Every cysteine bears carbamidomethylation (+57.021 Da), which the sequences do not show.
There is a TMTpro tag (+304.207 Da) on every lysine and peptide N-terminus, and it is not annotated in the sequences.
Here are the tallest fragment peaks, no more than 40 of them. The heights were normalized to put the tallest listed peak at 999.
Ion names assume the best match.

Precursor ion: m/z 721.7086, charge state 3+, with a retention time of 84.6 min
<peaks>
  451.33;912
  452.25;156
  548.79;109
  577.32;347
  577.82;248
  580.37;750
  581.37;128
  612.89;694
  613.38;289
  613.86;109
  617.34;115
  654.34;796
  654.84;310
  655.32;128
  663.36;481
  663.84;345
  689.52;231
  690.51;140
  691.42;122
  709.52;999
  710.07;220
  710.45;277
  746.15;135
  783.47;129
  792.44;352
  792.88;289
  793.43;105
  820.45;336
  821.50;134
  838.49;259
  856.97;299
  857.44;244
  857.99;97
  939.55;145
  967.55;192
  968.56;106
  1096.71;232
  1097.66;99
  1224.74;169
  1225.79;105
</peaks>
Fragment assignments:
m/z 451.33: y1
m/z 580.37: y2
m/z 709.52: y3
m/z 838.49: y4
m/z 939.55: y5
m/z 689.52: b4
m/z 820.45: b5
m/z 967.55: b6
m/z 1096.71: b7
m/z 548.79: b7++
m/z 577.32: b8++
m/z 1224.74: b9
m/z 612.89: b9++
m/z 663.36: b10++
m/z 792.44: b12++
m/z 856.97: b13++
m/z 654.34: b10-H2O++
m/z 783.47: b12-H2O++
m/z 452.25: y1 isotope
m/z 581.37: y2 isotope
m/z 968.56: b6 isotope
m/z 1097.66: b7 isotope
m/z 1225.79: b9 isotope
Assignment: GDIVMFEGATEEEK (high, 99%)
Modifications: only the fixed ones
Elemental formula: C82[13C]14H153N17[15N]4O32S
Theoretical neutral mass: 2162.1062 Da
Precursor error: -1.0 ppm
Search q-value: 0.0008
Residues whose order the peaks leave open: G1-V4

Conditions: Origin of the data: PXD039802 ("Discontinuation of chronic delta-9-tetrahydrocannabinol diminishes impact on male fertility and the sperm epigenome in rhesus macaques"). This one is from Macaca mulatta. Recorded for this sample: run type: fraction series; material: seminal fluid; mixed conditions: pre-THC, moderate THC, heavy THC and post-discontinuation samples plus pooled reference. Enzyme: trypsin. Instrument of acquisition: Orbitrap Fusion. Expect fragment mass errors of up to 0.5 m/z.